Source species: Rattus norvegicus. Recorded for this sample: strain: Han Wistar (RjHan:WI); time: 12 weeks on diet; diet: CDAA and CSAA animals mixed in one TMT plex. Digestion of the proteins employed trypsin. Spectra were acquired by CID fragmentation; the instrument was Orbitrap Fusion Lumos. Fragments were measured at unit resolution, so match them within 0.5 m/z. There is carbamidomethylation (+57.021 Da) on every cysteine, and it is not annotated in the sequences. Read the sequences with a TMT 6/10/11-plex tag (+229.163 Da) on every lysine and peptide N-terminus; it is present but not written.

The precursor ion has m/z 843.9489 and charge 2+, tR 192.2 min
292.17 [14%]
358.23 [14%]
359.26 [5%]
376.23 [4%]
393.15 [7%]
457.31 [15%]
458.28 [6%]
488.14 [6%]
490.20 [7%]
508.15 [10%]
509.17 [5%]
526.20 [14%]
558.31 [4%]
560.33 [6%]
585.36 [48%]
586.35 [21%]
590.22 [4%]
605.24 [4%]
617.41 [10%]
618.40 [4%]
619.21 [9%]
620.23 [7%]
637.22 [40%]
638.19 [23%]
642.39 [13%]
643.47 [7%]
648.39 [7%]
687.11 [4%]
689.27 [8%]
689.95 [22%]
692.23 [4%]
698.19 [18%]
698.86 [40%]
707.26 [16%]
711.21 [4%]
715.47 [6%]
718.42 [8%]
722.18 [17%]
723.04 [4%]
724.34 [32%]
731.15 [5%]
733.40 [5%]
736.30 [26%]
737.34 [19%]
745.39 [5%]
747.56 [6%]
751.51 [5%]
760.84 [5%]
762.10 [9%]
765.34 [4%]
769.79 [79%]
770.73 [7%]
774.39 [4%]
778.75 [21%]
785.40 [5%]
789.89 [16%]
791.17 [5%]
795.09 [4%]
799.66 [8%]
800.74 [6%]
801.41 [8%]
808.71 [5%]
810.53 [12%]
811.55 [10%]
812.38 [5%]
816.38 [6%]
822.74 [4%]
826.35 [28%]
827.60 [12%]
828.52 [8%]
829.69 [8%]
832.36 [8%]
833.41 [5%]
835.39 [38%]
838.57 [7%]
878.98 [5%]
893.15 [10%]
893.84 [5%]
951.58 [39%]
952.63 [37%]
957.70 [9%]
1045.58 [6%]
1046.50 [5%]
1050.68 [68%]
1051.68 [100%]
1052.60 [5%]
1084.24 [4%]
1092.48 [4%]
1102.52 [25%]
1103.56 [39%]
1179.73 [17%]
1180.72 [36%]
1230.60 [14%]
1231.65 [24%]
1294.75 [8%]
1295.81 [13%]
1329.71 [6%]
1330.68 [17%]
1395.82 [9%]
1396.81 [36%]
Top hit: QVQGPVLVEDTCL [99%]
PTMs: only the fixed ones | Precursor mass error: -1.7 ppm | Cleavages seen: 10 of 12 | From protein: Inosine triphosphate pyrophosphatase (Itpa, D3ZW55) | Position in protein: 63-75 | Peptide ends: one end was not made by the enzyme | Residues whose order the peaks leave open: P5-V6, C12-L13
Peaks accounted for: y2 +CL 292.17 | y3 +T 393.15 | y4 +D 508.15 | y5 +E 637.22 | y6 +V 736.30 | y9 +PVL 1045.58 | y10 +G 1102.52 | y11 +Q 1230.60 | y12 +V 1329.71 | b1 +Q 358.23 | b2 +V 457.31 | b3 +Q 585.36 | b4 +G 642.39 | b6 +PV 838.57 | b7 +L 951.58 | b8 +V 1050.68 | b9 +E 1179.73 | b10 +D 1294.75 | b11 +T 1395.82 | y4-H2O 490.20 | y5-H2O 619.21 | a6 810.53 | b1 iso1 359.26 | b2 iso1 458.28 | b3 iso1 586.35 | b4 iso1 643.47 | y9 iso1 1046.50